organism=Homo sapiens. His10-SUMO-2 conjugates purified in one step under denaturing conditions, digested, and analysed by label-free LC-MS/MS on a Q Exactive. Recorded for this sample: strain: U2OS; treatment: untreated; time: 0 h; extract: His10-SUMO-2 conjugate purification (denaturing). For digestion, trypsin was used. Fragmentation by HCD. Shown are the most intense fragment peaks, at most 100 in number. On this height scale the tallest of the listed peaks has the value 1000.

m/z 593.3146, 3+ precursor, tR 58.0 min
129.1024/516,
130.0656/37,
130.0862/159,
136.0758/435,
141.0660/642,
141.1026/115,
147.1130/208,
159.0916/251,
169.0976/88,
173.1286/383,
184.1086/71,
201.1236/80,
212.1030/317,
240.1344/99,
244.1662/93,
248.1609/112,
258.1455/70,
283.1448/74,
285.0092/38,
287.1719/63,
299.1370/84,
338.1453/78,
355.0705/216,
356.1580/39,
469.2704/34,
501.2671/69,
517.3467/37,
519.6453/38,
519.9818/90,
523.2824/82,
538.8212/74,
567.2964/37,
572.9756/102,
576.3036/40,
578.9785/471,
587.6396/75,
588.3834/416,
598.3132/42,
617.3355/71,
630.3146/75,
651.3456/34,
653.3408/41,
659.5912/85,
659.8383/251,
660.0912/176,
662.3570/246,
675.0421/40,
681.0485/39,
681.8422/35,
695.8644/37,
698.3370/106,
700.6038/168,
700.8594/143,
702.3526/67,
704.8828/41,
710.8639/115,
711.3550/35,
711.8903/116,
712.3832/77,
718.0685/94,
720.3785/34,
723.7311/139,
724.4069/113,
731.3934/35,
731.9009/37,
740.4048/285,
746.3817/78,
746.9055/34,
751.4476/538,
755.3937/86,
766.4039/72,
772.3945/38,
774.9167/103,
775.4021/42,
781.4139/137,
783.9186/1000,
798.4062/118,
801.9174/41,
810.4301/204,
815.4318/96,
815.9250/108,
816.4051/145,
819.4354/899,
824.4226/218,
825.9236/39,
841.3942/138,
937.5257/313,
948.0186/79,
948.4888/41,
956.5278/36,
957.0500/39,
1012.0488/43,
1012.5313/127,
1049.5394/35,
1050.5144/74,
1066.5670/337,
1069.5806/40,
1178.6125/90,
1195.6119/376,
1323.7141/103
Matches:
1. [Carbamyl]-PASGVKEEWYARITK (99%)
PTMs: carbamylation on the N-terminus
Precursor error: +3.4 ppm
Intensity explained: 59%
Cleavages seen: 13 of 14
Observed mass: 1776.922 Da
Assigned peaks:
147.11: y1
248.16: y2
517.35: y4
588.38: y5
751.45: y6
937.53: y7
469.27: y7^2
1066.57: y8
1195.61: y9
598.31: y9^2
1323.71: y10
662.36: y10^2
711.89: y11^2
740.40: y12^2
783.92: y13^2
819.44: y14^2
141.07: b1
212.10: b2
299.14: b3
356.16: b4
816.41: b14^2
129.10: y1-H2O
130.09: y1-NH3
1049.54: y8-NH3
731.39: y12-H2O^2
774.92: y13-H2O^2
775.40: y13-NH3^2
810.43: y14-H2O^2
338.15: b4-H2O
184.11: a2
587.64: parent-NH3^3
240.13: internal KE-H2O
258.15: internal KE
136.08: Imm-Y
159.09: Imm-W
731.90: y12-H2O^2+i